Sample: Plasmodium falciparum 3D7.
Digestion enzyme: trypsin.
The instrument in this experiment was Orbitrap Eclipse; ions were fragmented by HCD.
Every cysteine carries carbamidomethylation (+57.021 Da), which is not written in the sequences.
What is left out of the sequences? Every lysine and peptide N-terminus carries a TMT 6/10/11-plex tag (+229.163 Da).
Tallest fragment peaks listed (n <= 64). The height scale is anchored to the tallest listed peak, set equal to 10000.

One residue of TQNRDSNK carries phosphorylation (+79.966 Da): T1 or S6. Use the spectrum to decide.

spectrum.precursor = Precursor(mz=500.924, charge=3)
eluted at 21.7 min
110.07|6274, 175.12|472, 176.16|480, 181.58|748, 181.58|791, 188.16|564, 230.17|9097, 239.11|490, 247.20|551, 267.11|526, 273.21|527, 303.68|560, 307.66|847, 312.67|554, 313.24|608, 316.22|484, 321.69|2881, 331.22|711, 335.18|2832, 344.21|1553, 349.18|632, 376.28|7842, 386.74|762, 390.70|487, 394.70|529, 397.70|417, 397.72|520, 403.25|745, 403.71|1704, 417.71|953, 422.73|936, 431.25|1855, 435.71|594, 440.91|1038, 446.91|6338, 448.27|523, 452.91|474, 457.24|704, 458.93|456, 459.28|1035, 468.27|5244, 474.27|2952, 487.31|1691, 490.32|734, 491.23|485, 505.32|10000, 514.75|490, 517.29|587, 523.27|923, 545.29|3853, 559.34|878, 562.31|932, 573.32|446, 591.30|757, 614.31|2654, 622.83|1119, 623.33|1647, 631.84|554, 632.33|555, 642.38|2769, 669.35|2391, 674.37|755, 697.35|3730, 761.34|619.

The peptide is TQNRDS(ph)NK, with the modification on S6. Modification at S6 explains b1 at 331.22, b5²⁺ at 422.73 and b2 at 459.28; modification at T1 does not.

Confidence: firm, 99%
Explained peaks: cleaved tag at 230.17; y1 at 376.28; precursor-H3PO4³⁺ at 468.27; b2 at 459.28; b5²⁺ at 422.73; y3-H3PO4 at 559.34; y4-H3PO4 at 674.37; y2 at 490.32; b1 at 331.22; b6-H3PO4²⁺ at 457.24; b3 at 573.32